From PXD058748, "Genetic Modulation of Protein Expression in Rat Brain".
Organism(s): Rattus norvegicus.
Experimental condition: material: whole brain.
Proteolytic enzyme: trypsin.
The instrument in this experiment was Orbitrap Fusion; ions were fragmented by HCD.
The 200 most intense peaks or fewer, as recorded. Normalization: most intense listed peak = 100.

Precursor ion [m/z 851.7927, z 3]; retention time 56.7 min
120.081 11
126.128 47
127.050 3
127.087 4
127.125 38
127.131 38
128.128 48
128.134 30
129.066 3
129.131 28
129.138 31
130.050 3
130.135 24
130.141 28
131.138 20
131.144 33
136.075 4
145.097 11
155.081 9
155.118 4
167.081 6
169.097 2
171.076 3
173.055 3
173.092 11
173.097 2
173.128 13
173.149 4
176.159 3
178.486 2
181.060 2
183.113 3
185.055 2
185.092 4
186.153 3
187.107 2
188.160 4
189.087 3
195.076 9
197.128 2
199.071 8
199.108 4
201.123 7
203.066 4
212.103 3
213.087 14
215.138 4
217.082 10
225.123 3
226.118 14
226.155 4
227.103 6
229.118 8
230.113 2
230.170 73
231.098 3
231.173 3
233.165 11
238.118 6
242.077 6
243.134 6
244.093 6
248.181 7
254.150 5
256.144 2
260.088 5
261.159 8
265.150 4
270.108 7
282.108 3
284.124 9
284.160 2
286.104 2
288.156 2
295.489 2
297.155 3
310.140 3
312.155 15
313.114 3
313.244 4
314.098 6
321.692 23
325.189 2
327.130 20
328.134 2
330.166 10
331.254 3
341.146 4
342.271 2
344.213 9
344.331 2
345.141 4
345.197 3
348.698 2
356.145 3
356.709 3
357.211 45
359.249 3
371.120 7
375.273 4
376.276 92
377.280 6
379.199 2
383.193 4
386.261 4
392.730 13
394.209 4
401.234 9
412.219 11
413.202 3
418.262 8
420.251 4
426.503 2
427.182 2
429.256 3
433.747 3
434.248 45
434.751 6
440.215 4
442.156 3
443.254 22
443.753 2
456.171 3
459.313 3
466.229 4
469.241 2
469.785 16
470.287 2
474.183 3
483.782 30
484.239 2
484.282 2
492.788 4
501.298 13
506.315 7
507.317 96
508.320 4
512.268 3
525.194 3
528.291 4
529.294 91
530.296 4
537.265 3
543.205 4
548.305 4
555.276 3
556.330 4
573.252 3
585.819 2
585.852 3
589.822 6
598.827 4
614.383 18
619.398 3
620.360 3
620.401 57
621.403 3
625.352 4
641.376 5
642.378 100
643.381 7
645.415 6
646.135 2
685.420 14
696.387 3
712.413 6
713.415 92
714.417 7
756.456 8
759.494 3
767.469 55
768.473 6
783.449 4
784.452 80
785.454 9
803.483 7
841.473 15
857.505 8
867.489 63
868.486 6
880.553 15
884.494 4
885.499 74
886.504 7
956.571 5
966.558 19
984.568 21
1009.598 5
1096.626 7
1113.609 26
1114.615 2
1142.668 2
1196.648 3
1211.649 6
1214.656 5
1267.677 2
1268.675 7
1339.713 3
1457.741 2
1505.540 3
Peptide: (tmt)-NGQLAATVETAGDSELFLMK(tmt) - 99%
Formula: C106[13C]8H187N25[15N]2O36S; Monoisotopic mass: 2552.3562 Da; Matched intensity: 76%; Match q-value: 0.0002
Fragment assignments:
y1 376.276
y2 507.317
y3 620.401
y4 767.469
y5 880.553
y6 1009.598
y7 1096.626
y8 1211.649
y9 1268.675
y10 1339.713
b1 344.213
b2 401.234
b3 529.294
b4 642.378
b5 713.415
b6 784.452
b7 885.499
b8 984.568
b9 1113.609
b10 1214.656
b13 1457.741
y1-NH3 359.249
b3-NH3 512.268
b4-NH3 625.352
b5-NH3 696.387
b7-H2O 867.489
b8-H2O 966.558
b10-H2O 1196.648
b11-H2O 1267.677
a3 501.298
a4 614.383
a5 685.420
a6 756.456
a7 857.505
a8 956.571
internal AG 129.066
internal AT-CO 145.097
internal AT-H2O 155.081
internal GD 173.055
internal AT 173.092
internal TV-CO 173.128
internal TV-H2O 183.113
internal DS-H2O 185.055
internal SE-CO 189.087
internal SE-H2O 199.071
internal TV 201.123
internal DS 203.066
internal TAG-H2O 212.103
internal ET-H2O 213.087
internal EL-CO 215.138
internal SE 217.082
internal EL-H2O 225.123
internal VE 229.118
internal TAG 230.113
internal ET 231.098
internal LF-CO 233.165
internal GDS-H2O 242.077
internal EL 243.134
internal AGD 244.093
internal GDS 260.088
internal LF 261.159
internal TVE-H2O 312.155
internal TVE 330.166
internal TAGD 345.141
internal LAAT 357.211
imm. F 120.081
cleaved tag 230.170
tag reporter 126.128
tag reporter 127.125
tag reporter 127.131
tag reporter 128.128
tag reporter 128.134
tag reporter 129.131
tag reporter 129.138
tag reporter 130.135
tag reporter 130.141
tag reporter 131.138
tag reporter 131.144
cleaved tag isotope 231.173
y1 isotope 377.280
y2 isotope 508.320
b3 isotope 530.296
y3 isotope 621.403
b4 isotope 643.381
b5 isotope 714.417
y4 isotope 768.473
b6 isotope 785.454
b7-H2O isotope 868.486
b7 isotope 886.504
b9 isotope 1114.615